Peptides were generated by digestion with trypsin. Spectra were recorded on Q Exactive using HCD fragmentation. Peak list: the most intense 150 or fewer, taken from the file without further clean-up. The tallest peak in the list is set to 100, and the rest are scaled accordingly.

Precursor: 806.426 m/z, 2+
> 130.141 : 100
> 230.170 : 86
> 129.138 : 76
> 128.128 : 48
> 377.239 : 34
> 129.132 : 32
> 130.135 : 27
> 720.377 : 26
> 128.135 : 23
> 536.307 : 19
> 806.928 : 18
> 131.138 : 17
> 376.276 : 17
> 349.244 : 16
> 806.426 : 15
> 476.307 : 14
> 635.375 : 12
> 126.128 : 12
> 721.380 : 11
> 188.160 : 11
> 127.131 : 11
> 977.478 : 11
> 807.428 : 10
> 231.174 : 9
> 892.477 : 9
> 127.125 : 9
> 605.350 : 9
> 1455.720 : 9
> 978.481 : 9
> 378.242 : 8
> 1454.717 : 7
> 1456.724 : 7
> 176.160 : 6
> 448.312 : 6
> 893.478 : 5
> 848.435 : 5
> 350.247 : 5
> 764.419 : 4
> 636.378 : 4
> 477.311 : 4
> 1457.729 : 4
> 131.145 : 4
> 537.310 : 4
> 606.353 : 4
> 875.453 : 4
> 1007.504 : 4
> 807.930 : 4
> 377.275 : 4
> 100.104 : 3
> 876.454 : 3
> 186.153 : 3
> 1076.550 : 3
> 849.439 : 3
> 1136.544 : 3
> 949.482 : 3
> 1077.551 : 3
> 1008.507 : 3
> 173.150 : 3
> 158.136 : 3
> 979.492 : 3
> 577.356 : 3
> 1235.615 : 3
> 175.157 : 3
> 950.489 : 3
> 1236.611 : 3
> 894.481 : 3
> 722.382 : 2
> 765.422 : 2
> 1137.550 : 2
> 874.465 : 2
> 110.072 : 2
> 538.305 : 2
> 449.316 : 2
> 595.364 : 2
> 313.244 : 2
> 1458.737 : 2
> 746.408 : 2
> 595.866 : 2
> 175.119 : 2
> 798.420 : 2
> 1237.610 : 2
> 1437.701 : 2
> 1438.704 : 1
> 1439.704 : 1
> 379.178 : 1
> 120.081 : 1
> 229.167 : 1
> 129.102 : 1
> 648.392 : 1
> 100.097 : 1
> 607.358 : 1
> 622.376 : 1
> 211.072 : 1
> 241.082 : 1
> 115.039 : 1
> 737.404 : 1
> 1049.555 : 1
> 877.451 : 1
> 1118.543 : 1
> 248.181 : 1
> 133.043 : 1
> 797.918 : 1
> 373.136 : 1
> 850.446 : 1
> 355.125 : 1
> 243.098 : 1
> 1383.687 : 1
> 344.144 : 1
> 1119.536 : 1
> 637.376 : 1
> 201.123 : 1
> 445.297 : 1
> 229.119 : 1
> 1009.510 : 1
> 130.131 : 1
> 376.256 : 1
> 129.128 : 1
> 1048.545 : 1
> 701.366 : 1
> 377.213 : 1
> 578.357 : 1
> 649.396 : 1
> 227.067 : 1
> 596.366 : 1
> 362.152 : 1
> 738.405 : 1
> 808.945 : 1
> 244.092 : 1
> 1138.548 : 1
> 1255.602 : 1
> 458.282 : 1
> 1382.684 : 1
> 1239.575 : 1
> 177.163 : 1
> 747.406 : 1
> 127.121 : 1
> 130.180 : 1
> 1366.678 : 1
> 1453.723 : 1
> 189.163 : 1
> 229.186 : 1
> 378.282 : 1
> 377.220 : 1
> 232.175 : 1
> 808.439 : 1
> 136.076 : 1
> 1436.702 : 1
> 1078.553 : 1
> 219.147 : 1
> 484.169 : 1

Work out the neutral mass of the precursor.
The neutral mass is 1610.837 Da, from (m/z − 1.00728) × 2.

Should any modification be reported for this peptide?
Yes - a TMT 6/10/11-plex tag on the N-terminus, carbamidomethylation on C8 and a TMT 6/10/11-plex tag on K9.

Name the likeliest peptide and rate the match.
#1 [+229.1629]-FVEDQEVC[+57.0215]K[+229.1629] (confidence 0.99)

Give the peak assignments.
120.081 is F immonium, 126.128 is tag reporter, 127.121 is tag reporter, 127.125 is tag reporter, 127.131 is tag reporter, 128.128 is tag reporter, 128.135 is tag reporter, 129.128 is tag reporter, 129.132 is tag reporter, 129.138 is tag reporter, 130.131 is tag reporter, 130.135 is tag reporter, 130.141 is tag reporter, 131.138 is tag reporter, 131.145 is tag reporter, 133.043 is C(cam) immonium, 201.123 is internal VE-CO, 229.119 is internal VE, 230.170 is cleaved tag, 231.174 is cleaved tag 13C, 232.175 is cleaved tag 13C2, 244.092 is internal DQ, 344.144 is internal VED, 349.244 is a1, 350.247 is a1 13C, 355.125 is internal EDQ-H2O, 373.136 is internal EDQ, 376.276 is y1, 377.239 is b1, 378.242 is b1 13C, 448.312 is a2, 449.316 is a2 13C, 476.307 is b2, 477.311 is b2 13C, 536.307 is y2, 537.310 is y2 13C, 577.356 is a3, 578.357 is a3 13C, 605.350 is b3, 606.353 is b3 13C, 607.358 is b3 13C2, 635.375 is y3, 636.378 is y3 13C, 637.376 is y3 13C2, 720.377 is b4, 721.380 is b4 13C, 722.382 is b4 13C2, 746.408 is y4-H2O, 747.406 is y4-H2O 13C, 764.419 is y4, 765.422 is y4 13C, 797.918 is prec-NH3 2+, 798.420 is prec-NH3 2+ 13C, 806.426 is prec 2+, 806.928 is prec 2+ 13C, 807.428 is prec 2+ 13C2, 807.930 is prec 2+ 13C3, 848.435 is b5, 849.439 is b5 13C, 850.446 is b5 13C2, 874.465 is y5-H2O, 875.453 is y5-NH3, 876.454 is y5-NH3 13C, 877.451 is y5-NH3 13C2, 892.477 is y5, 893.478 is y5 13C, 894.481 is y5 13C2, 949.482 is a6, 950.489 is a6 13C, 977.478 is b6, 978.481 is b6 13C, 979.492 is b6 13C2, 1007.504 is y6, 1008.507 is y6 13C, 1009.510 is y6 13C2, 1048.545 is a7, 1076.550 is b7, 1077.551 is b7 13C, 1078.553 is b7 13C2, 1118.543 is y7-H2O, 1136.544 is y7, 1137.550 is y7 13C, 1138.548 is y7 13C2, 1235.615 is y8, 1236.611 is y8 13C, 1237.610 is y8 13C2

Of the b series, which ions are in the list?
b1, b2, b3, b4, b5, b6 and b7.

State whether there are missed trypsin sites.
None were missed.